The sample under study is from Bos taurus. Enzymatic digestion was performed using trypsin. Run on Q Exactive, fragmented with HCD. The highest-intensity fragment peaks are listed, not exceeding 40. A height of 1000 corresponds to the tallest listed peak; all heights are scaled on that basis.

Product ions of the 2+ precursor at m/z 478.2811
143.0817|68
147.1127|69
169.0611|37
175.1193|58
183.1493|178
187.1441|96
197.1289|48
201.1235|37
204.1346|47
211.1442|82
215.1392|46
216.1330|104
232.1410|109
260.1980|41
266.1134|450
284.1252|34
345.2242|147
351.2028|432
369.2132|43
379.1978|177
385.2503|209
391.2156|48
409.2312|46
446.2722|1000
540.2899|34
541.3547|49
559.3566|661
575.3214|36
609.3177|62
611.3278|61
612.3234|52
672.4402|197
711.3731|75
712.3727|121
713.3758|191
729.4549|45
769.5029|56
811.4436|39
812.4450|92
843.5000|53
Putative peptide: EGPLLTLGR
Match probability: 99%
PTMs: none
Elemental formula: C42H74N12O13
Calculated mass: 954.5498 Da
Error: -2.3 ppm
Explained intensity: 65%
Backbone bonds with an ion: 7 of 8
Protein match: Peptidyl-glycine alpha-amidating monooxygenase (PAM, P10731)
Location: 611-619
Residues the ladder does not order: E1-G2
Explained peaks:
143.0817|68 ?
147.1127|69 ?
169.0611|37 b2-H2O
175.1193|58 y1
183.1493|178 internal-PL-CO
187.1441|96 internal-LT-CO
197.1289|48 internal-LT-H2O
201.1235|37 ?
204.1346|47 ?
211.1442|82 internal-PL
215.1392|46 internal-LT
216.1330|104 ?
232.1410|109 y2
260.1980|41 ?
266.1134|450 b3-H2O
284.1252|34 b3
345.2242|147 y3
351.2028|432 ?
369.2132|43 ?
379.1978|177 b4-H2O
385.2503|209 y7²⁺
391.2156|48 ?
409.2312|46 ?
446.2722|1000 y4
540.2899|34 ?
541.3547|49 ?
559.3566|661 y5
575.3214|36 ?
609.3177|62 ?
611.3278|61 ?
612.3234|52 ?
672.4402|197 y6
711.3731|75 ?
712.3727|121 ?
713.3758|191 ?
729.4549|45 ?
769.5029|56 ?
811.4436|39 ?
812.4450|92 ?
843.5000|53 ?